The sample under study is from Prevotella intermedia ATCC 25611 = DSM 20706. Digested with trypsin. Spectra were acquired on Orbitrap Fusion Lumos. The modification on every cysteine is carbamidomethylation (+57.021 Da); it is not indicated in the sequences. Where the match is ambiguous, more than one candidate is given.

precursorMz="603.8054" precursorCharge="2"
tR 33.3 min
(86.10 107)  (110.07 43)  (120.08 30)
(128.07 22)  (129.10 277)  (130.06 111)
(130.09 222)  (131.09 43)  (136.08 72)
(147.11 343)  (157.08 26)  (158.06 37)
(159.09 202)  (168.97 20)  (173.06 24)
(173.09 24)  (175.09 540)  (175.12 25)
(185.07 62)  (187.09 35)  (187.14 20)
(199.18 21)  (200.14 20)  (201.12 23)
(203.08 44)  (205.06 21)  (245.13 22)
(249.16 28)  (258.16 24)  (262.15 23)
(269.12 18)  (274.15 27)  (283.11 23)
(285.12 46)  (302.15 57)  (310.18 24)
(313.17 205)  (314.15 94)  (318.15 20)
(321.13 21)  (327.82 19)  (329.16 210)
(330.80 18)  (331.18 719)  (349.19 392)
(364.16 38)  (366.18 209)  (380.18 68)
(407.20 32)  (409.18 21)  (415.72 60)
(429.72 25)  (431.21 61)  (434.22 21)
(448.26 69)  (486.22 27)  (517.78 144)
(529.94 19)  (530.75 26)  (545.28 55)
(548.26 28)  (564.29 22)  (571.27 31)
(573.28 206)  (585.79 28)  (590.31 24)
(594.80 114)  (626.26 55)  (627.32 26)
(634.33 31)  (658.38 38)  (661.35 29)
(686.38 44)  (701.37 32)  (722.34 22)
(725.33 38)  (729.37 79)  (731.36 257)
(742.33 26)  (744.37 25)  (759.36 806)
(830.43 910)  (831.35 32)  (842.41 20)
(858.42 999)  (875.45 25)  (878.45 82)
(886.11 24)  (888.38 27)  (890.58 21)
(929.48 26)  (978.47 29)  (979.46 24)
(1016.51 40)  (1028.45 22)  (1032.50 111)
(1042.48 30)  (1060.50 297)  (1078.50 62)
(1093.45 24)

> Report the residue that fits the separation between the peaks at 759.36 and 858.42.
The spacing of 99.06 matches valine (V), whose residue mass is 99.07.

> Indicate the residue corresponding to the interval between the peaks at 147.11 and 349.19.
The gap equals 202.08 and corresponds to tryptophan (W) with oxidation, which has a residue mass of 202.07.

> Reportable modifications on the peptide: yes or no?
Affirmative: oxidation on W8.

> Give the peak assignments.
858.42 [b7], 830.43 [a7], 759.36 [b6], 331.18 [y2-H2O], 349.19 [y2], 147.11 [y1], 1060.50 [b8], 129.10 [y1-H2O], 731.36 [a6], 130.09 [y1-NH3], 329.16 [b3], 573.28 [b5], 159.09 [W immonium], 517.78 [y7++], 594.80 [prec-H2O++], 1032.50 [a8], 878.45 [y6], 448.26 [y3], 380.18 [b6++], 431.21 [internal PFW], 302.15 [internal VW[Oxidation]], 545.28 [a5], 634.33 [y4], 120.08 [F immonium], 274.15 [internal VW[Oxidation]-CO], 742.33 [b6-NH3], 530.75 [b8++], 429.72 [b7++], 173.06 [b2], 245.13 [internal PF], 409.18 [b4-NH3]

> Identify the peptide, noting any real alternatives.
GDRPFWVW[Oxidation]K
Reliability: good, 90%

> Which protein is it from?
T9SS C-terminal target domain-containing protein (CUB97_06190, A0A2M8M9F7), residues 897 to 905 (other genes whose proteins hold it: 11).

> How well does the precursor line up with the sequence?
-1.6 ppm, based on a calculated m/z of 603.8064.